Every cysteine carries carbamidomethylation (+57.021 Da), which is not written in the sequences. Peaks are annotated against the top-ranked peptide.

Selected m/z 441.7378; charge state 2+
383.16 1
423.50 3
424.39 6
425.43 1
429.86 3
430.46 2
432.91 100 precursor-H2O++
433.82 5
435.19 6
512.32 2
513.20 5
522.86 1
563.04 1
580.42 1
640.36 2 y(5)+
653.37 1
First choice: ELQEHVK
Match confidence: strong, 95%
PTMs: none; Monoisotopic mass: 881.4607 Da; Error: +0.4 ppm; Intensity explained: 74%; Bonds covered: 1 of 6

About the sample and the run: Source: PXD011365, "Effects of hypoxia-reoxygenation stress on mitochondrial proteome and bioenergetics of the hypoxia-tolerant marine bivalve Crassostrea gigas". Sample source (organism): Magallana gigas. The sample: material: gill mitochondria; extract: phosphoprotein-enriched mitochondrial proteins. Digestion was done with trypsin. Low-resolution MS/MS; allow 0.5 m/z on fragment masses.